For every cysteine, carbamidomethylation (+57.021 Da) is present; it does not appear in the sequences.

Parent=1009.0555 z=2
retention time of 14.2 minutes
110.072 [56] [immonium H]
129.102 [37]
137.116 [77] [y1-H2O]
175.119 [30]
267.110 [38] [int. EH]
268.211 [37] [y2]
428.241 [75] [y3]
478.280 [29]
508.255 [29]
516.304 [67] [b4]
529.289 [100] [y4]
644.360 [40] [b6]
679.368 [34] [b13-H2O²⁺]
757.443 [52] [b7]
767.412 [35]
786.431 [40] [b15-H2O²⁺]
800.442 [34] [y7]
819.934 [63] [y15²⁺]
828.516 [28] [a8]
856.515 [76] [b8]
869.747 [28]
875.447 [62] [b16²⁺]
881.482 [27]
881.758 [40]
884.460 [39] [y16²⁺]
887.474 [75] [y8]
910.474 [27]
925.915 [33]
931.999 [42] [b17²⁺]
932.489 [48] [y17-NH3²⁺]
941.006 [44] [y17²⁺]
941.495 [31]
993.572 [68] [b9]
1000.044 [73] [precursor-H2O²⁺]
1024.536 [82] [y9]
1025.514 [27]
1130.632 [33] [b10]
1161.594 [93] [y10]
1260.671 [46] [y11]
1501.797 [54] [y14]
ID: K(+8)IEHGALVHHSGTITCLK(+8)
Match probability: 99%
Elemental formula: C75[13C]12H145N23[15N]4O25S; Theoretical neutral mass: 2016.0910 Da; Precursor error: +2.7 ppm; Stretches of unproven order: G5-A6, G12-I14

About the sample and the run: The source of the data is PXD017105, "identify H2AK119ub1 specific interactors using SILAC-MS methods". Sample source (organism): Homo sapiens. Experimental condition: strain: HEK293T; material: nuclear extract pull-down; extract: mononucleosome pull-down, in-gel digest; bait: H2AK119ub1 mononucleosome and unmodified H2A mononucleosome mixed. Proteins were proteolysed with trypsin. How were the spectra acquired? On Q Exactive, using HCD.